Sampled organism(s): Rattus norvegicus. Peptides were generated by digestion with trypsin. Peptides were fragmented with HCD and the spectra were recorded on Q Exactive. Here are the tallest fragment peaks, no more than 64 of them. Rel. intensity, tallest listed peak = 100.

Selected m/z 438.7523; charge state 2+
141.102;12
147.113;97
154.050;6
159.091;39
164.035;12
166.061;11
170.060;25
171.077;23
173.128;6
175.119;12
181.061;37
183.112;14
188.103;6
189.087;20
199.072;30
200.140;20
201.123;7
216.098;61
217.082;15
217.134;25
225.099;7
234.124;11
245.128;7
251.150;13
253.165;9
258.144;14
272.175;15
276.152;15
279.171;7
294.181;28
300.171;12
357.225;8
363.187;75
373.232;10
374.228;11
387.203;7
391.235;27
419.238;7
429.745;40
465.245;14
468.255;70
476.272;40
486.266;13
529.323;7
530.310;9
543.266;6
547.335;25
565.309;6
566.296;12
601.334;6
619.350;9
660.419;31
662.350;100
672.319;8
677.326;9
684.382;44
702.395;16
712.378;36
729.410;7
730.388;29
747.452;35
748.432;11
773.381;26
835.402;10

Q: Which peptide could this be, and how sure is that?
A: ESIRPFK (high)

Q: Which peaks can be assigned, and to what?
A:
y1 147.113
y2 294.181
y3 391.235
y4 547.335
y5 660.419
y6 747.452
y6++ 374.228
b2 217.082
b4 486.266
b6 730.388
y4-H2O 529.323
y4-NH3 530.310
b2-H2O 199.072
b4-H2O 468.255
b5-H2O 565.309
b5-NH3 566.296
b6-H2O 712.378
a2 189.087
a6 702.395
precursor-H2O++ 429.745
internal-SIR 357.225

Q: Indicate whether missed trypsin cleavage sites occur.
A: Missed cleavages: none.

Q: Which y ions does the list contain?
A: y1, y2, y3, y4, y5 and y6.

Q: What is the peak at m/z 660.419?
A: Ion y5 is the peak at m/z 660.419: the last 5 residues (IRPFK), charge 1+.